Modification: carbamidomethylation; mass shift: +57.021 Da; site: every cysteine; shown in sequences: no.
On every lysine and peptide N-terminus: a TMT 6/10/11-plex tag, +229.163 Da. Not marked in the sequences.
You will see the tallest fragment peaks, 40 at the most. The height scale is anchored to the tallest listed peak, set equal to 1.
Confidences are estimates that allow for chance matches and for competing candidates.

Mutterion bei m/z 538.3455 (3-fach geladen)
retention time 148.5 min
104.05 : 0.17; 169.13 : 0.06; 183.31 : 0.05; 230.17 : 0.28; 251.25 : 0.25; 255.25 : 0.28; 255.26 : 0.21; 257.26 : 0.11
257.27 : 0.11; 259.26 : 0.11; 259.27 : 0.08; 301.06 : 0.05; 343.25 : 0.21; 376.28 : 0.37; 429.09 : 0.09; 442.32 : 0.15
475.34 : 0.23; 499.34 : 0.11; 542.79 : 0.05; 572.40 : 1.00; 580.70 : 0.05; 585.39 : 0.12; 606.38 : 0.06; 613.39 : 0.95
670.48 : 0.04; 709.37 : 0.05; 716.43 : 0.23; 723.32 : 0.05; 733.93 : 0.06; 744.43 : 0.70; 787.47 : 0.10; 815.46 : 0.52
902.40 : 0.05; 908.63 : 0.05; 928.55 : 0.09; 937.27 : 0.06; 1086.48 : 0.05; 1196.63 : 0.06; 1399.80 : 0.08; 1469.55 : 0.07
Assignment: LVGNMALLPVK - 0.99
Modified residues: only the fixed ones; Chemical formula: C69[13C]8H135N15[15N]2O17S; Matched intensity: 71%; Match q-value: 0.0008; Observed mass: 1612.015 Da; Stretches of unproven order: none
Labelled peaks: immonium M at 104.05, intact tag at 230.17, b1+ at 343.25, y1+ at 376.28, b2+ at 442.32, y2+ at 475.34, b3+ at 499.34, y3+ at 572.40, a4+ at 585.39, b4+ at 613.39, a5+ at 716.43, b5+ at 744.43, a6+ at 787.47, b6+ at 815.46, b7+ at 928.55

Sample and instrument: Derived from Cyprinodon variegatus. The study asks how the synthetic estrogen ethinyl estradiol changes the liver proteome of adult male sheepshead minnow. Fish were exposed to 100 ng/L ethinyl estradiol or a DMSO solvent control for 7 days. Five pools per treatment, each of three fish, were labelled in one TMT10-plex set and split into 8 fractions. Experimental condition: run type: fraction series; material: liver; sex: male; TMT mix: 5 ethinyl estradiol 100 ng/L pools and 5 solvent control (DMSO) pools; time: 7 days exposure. Proteins were cut into peptides with trypsin. Which instrument? LTQ Orbitrap Elite.